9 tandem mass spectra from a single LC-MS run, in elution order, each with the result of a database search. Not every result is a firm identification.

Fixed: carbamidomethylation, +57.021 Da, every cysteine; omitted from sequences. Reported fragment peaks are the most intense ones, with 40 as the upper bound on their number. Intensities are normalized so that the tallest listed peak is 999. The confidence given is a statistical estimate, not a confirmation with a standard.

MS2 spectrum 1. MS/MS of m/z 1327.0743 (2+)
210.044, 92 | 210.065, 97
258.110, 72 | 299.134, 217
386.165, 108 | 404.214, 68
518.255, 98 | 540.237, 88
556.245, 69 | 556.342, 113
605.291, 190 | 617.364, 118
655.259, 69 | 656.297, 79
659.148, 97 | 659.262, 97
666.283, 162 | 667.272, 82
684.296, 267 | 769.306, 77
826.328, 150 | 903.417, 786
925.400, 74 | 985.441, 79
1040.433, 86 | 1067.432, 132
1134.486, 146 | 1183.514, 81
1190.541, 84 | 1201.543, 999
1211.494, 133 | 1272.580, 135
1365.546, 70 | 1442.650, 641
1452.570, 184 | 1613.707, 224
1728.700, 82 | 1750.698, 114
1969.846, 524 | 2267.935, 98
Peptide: unassigned

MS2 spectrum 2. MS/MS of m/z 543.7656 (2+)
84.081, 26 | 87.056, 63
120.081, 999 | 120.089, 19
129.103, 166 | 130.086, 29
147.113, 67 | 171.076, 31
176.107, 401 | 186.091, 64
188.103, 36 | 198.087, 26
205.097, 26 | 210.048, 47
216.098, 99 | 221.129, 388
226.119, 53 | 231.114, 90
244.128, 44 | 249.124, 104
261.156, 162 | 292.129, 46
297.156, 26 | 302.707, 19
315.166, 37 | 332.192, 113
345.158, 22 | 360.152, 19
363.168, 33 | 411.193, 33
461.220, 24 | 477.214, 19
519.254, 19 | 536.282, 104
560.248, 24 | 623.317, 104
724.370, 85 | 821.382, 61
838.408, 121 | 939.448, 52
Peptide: no confident match

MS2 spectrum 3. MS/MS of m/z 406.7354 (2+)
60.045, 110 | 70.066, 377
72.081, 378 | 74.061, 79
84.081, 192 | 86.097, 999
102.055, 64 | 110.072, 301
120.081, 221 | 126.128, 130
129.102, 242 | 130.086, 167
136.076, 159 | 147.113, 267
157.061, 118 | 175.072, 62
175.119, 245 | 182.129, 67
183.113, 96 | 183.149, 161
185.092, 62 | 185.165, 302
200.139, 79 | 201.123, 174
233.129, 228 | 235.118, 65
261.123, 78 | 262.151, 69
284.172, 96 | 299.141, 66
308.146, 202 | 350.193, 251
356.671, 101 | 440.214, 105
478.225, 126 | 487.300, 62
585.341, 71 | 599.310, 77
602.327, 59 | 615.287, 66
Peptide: NIPDVVR (prob. 0.35) / PGAVDVVR (prob. 0.05)
The fragments do not clearly separate these candidates.
Matched peaks for the first candidate: 175.119 -> y1, 585.341 -> y5, 440.214 -> b4, 284.172 -> y5-H2O^2, 200.139 -> a2, 70.066 -> immonium P, 72.081 -> immonium V, 86.097 -> immonium L/I

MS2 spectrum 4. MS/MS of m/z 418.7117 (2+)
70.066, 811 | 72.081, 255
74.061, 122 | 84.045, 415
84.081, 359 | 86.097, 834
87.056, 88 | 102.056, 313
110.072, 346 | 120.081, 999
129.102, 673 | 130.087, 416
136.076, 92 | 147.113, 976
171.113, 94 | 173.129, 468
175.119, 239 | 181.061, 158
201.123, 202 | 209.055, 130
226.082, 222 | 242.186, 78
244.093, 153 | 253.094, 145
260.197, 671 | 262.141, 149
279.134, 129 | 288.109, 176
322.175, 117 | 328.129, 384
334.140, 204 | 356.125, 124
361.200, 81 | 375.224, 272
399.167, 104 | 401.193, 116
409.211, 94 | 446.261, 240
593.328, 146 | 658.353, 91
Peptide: ENFADLK (prob. 0.90)
Modifications: none; Share of listed intensity explained: 60%; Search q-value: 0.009; From protein: GOLD domain-containing protein (tmed-10, Q20546); Location: 69-75; Stretches of unproven order: E1-N2
Matched peaks: 147.113 -> y1, 260.197 -> y2, 375.224 -> y3, 446.261 -> y4, 593.328 -> y5, 244.093 -> b2, 129.102 -> y1-H2O, 130.087 -> y1-NH3, 242.186 -> y2-H2O, 226.082 -> b2-H2O, 102.056 -> a1, 334.140 -> internal FAD, 84.045 -> immonium E-H2O, 84.081 -> immonium K-NH3, 86.097 -> immonium L/I, 87.056 -> immonium N, 120.081 -> immonium F

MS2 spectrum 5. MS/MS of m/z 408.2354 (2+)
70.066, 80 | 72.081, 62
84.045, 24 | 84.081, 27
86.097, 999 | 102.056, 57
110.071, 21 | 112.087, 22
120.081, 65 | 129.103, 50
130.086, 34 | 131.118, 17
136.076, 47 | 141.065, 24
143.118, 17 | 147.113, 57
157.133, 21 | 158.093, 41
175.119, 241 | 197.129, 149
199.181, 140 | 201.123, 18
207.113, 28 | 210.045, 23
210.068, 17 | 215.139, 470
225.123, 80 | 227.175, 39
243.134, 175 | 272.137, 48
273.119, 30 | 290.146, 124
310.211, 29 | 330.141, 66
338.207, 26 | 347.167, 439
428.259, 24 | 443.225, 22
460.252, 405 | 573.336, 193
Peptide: not identified

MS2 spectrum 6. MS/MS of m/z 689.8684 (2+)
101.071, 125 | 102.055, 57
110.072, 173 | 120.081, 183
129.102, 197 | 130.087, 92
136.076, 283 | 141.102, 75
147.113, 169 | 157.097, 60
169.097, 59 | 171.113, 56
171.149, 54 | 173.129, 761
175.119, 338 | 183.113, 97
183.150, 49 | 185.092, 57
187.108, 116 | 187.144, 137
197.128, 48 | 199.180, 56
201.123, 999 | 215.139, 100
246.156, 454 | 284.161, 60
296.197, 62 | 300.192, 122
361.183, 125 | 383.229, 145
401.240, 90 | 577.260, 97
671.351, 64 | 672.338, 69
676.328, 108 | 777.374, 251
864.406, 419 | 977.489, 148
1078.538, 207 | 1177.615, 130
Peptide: unassigned

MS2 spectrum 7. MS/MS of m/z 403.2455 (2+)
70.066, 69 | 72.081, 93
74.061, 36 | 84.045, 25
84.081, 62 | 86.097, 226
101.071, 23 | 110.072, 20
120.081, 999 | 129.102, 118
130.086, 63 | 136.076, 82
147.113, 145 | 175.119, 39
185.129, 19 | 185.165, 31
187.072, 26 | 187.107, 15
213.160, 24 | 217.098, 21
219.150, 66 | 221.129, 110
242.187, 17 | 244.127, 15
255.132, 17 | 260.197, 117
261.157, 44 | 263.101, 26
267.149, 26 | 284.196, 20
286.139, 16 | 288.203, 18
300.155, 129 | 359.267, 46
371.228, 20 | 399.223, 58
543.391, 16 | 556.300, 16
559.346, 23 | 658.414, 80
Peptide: FVDALIK (prob. 0.70)
Matched peaks: 147.113 -> y1, 260.197 -> y2, 559.346 -> y5, 658.414 -> y6, 129.102 -> y1-H2O, 130.086 -> y1-NH3, 242.187 -> y2-H2O, 219.150 -> a2, 185.129 -> internal AL, 187.072 -> internal DA, 286.139 -> internal VDA, 300.155 -> internal DAL, 399.223 -> internal VDAL, 72.081 -> immonium V, 84.081 -> immonium K-NH3, 86.097 -> immonium L/I, 120.081 -> immonium F

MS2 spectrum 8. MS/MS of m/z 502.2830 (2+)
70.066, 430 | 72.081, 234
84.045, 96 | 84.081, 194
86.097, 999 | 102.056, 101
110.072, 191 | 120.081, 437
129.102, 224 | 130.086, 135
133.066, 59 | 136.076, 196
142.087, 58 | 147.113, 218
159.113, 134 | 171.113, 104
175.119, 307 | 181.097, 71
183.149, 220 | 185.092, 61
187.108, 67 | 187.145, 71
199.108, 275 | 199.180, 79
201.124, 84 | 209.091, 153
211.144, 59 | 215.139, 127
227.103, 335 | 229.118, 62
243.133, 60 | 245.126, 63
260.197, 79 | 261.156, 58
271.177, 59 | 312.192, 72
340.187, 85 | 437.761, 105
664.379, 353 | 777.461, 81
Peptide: no peptide assigned

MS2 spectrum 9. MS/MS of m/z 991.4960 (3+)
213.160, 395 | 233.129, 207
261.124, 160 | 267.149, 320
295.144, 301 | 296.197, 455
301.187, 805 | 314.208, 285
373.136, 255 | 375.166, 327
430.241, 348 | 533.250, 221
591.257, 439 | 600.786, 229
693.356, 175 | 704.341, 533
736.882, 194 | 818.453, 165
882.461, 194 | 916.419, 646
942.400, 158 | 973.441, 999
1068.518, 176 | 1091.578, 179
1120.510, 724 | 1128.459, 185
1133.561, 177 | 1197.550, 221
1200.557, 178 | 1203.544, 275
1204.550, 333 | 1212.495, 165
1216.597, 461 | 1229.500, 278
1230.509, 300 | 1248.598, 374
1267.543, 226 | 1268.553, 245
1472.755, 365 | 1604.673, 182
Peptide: VLTYPPSNHPLDEVNVEADYAINM[+15.9949]VR (prob. 0.60)
Matched peaks: 882.461 -> y7, 1068.518 -> y9, 1197.550 -> y10, 1248.598 -> y22^2, 213.160 -> b2, 314.208 -> b3, 818.453 -> y7-CH4SO, 1133.561 -> y10-CH4SO, 1216.597 -> y22-CH4SO^2, 296.197 -> b3-H2O

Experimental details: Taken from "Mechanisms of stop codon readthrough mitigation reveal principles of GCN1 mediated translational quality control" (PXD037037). The study's record names Caenorhabditis elegans and Homo sapiens. Digestion was done with trypsin. Which instrument and fragmentation? Q Exactive HF and HCD.